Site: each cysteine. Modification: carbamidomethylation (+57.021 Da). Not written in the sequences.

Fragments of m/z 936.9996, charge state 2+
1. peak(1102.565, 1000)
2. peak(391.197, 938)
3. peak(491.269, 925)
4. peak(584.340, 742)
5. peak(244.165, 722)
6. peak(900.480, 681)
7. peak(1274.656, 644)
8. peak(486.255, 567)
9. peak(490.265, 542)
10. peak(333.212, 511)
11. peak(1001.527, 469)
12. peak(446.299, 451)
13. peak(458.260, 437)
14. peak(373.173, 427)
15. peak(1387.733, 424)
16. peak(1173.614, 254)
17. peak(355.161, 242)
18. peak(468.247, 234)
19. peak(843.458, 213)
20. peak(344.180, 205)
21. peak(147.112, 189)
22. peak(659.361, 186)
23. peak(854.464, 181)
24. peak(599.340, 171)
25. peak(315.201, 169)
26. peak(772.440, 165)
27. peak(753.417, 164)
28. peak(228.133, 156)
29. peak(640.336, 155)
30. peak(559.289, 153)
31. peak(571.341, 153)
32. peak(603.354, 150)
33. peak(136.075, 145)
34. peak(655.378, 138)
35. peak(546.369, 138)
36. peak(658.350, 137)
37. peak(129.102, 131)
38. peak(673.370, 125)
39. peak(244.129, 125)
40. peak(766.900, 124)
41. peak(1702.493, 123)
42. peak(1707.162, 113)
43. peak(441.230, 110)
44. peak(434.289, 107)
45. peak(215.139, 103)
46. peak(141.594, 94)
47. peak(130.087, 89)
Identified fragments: 129.102: y1-H2O | 130.087: y1-NH3 | 147.112: y1 | 215.139: int. IT | 244.129: b3 | 244.165: y2 | 315.201: y3 | 344.180: int. TEI | 355.161: b4-H2O | 373.173: b4 | 458.260: a5 | 468.247: b5-H2O | 486.255: b5 | 571.341: a6 | 584.340: y6 | 599.340: b6 | 655.378: y7 | 753.417: b8-H2O | 843.458: y9 | 854.464: b9-H2O | 900.480: y10 | 1001.527: y11 | 1102.565: y12 | 1173.614: y13 | 1274.656: y14 | 1387.733: y15
Candidate sequences:
#1 AATEIITATTGSTAPTAAPK	0.99
Matched intensity: 62%
Backbone bonds with an ion: 14 of 19
Protein match: Uncharacterized protein (TRIADDRAFT_62006, B3SCK6)
Residues: 827-846
Measured neutral mass: 1871.985 Da

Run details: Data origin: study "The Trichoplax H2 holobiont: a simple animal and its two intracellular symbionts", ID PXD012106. The sample was sourced from Trichoplax sp. H2. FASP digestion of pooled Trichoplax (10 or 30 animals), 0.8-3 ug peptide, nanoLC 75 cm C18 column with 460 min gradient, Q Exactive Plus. Recorded for this sample: material: whole animals. The protease used was trypsin. Fragmentation by HCD.